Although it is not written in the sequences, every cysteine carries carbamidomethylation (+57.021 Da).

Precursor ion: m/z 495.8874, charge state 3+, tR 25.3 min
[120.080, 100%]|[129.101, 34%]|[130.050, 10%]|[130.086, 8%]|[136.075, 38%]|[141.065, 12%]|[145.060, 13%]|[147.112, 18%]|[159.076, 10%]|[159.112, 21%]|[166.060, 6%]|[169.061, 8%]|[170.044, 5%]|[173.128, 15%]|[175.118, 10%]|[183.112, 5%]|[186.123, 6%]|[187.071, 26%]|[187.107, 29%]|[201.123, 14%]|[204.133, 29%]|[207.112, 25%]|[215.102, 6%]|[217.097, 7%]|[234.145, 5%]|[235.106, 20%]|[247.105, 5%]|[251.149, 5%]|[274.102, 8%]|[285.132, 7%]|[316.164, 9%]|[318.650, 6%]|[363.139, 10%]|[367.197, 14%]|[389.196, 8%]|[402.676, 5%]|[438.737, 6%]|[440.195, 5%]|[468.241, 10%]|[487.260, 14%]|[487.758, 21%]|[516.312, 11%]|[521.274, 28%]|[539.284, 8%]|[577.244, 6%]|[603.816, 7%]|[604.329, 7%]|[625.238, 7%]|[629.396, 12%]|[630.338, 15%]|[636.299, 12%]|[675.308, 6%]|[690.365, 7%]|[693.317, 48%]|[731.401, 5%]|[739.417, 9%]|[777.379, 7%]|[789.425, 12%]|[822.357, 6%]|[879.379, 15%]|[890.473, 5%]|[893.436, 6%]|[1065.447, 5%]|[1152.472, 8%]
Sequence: FSVSGEGEGD[Dehydrated]ATYGK
Confidence in the match: leaning, 80%
Lower-ranked matches: FSVSGEGEGDAT[Dehydrated]YGK (doubtful, 10%)
Localization is not certain.
Observed mass: 1484.640 Da
What each peak is for the leading candidate:
120.080  immonium F
129.101  y(1)-H2O
130.086  y(1)-NH3
136.075  immonium Y
141.065  internal D[Dehydrated]A-CO
145.060  internal SG
147.112  y(1)
159.076  internal GE-CO
169.061  internal D[Dehydrated]A
186.123  y(2)-H2O
187.071  internal GE
187.107  y(2)-NH3
204.133  y(2)
207.112  a(2)
217.097  b(2)-H2O
235.106  b(2)
274.102  internal SGE
316.164  b(3)-H2O
318.650  y(6)²⁺
367.197  y(3)
402.676  y(8)-H2O²⁺
440.195  y(9)²⁺
468.241  y(4)
521.274  y(5)-H2O
539.284  y(5)
636.299  y(6)
675.308  y(7)-H2O
693.317  y(7)
822.357  y(8)
879.379  y(9)
1065.447  y(11)
1152.472  y(12)

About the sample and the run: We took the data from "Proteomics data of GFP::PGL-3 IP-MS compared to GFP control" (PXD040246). Sample origin: Caenorhabditis elegans. The sample: material: embryos; treatment: heat stress (26 °C); extract: GFP-Trap immunoprecipitation. The proteins were cleaved with trypsin. For these measurements the instrument was Orbitrap Exploris 480 and fragmentation was done by HCD.